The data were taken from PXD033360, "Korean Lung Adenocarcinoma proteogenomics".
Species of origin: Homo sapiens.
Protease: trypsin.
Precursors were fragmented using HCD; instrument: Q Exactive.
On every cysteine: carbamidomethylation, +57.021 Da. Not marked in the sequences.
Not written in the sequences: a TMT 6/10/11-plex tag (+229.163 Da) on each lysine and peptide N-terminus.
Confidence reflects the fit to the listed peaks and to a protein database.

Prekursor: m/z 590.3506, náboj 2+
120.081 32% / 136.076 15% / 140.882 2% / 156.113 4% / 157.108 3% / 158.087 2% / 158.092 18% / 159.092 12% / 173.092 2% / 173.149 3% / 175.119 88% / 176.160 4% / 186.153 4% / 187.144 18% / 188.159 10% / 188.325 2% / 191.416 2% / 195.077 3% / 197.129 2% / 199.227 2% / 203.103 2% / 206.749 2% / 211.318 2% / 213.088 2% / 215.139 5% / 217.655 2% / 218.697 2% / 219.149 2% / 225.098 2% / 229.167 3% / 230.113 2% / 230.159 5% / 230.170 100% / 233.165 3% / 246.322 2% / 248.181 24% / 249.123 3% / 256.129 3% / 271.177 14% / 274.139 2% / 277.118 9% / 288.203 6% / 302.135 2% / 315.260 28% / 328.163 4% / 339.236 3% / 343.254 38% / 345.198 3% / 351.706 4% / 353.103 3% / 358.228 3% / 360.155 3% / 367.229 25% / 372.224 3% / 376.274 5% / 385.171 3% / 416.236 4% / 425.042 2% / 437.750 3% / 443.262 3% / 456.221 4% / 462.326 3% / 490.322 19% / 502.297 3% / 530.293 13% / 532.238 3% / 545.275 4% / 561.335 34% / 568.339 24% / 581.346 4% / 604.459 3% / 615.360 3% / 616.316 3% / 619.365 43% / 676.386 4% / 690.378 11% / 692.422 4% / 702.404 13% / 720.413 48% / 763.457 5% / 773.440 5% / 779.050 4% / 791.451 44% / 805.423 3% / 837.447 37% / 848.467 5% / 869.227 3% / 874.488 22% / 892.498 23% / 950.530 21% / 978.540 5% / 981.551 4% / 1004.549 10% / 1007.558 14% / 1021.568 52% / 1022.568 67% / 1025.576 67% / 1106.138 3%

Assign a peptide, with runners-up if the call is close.
LFETATLR (firm, 99%)

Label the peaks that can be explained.
intact tag 230.17, y(1) 175.12, b(4) 720.41, b(5) 791.45, b(3) 619.37, b(1) 343.25, y(7) 837.45, y(5) 561.34, F immonium 120.08, a(1) 315.26, b(6) 892.50, b(6)-H2O 874.49, b(2) 490.32, int(TL-CO) 187.14, y(1)-NH3 158.09, y(2)-NH3 271.18, b(4)-H2O 702.40, y(6) 690.38, int(FE) 277.12, y(2) 288.20, a(5) 763.46, b(5)-H2O 773.44, int(TL) 215.14, prec-H2O^2 581.35, a(4) 692.42, int(TAT-H2O) 256.13, y(3)-NH3 372.22, a(2) 462.33, y(4)-NH3 443.26, y(1)-H2O 157.11, int(FE-CO) 249.12, int(TL-H2O) 197.13, int(TA) 173.09, int(TAT) 274.14, int(ETA) 302.14

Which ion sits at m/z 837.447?
The peak at m/z 837.447 is the ion y(7), which here means the last 7 residues (FETATLR), charge 1+.

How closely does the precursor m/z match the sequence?
Calculated m/z: 590.3504; error: +0.4 ppm.

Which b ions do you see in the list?
b1, b2, b3, b4, b5 and b6.